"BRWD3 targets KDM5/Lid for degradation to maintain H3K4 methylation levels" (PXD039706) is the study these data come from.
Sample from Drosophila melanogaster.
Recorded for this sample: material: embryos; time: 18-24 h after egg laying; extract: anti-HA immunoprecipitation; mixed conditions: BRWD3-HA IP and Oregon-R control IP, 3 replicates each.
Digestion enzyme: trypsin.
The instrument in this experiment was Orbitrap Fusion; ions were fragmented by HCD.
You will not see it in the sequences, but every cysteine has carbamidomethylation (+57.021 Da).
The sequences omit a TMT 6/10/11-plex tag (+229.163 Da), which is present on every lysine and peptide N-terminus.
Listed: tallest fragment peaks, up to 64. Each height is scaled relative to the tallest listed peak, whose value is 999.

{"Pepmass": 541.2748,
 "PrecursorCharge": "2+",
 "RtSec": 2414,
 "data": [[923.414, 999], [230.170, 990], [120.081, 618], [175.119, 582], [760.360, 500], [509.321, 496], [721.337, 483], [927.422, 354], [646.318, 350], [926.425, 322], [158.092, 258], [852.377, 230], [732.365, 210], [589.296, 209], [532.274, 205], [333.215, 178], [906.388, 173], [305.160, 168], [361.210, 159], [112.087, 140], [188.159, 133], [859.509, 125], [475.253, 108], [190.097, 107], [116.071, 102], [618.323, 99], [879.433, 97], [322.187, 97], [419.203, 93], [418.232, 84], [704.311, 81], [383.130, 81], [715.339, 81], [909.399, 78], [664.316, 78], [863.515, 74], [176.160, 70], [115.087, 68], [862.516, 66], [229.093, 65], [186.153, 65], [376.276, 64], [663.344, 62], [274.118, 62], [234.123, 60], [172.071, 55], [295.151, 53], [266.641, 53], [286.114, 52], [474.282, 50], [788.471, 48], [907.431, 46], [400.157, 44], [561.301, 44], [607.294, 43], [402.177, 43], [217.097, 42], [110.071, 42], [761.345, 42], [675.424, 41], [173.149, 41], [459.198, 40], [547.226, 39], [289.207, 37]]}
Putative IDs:
  MGGGGGNFR	99%
Monoisotopic mass: 1080.5338 Da
Bond coverage: 8 of 8
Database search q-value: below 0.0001
From protein: Trailer hitch, isoform H (tral, M9PF20)
Measured neutral mass: 1080.535 Da
Annotated peaks: 112.087 = Imm-R-NH3, 120.081 = Imm-F, 158.092 = y1-NH3, 172.071 = internal GN, 175.119 = y1, 229.093 = internal GGN, 230.170 = whole tag, 286.114 = internal GGGN, 305.160 = y2-NH3, 322.187 = y2, 333.215 = a1, 361.210 = b1, 418.232 = b2, 419.203 = y3-NH3, 475.253 = b3, 532.274 = b4, 561.301 = a5, 589.296 = b5, 607.294 = y6, 618.323 = a6, 646.318 = b6, 664.316 = y7, 704.311 = y8-NH3, 721.337 = y8, 732.365 = a7, 760.360 = b7, 879.433 = a8, 907.431 = b8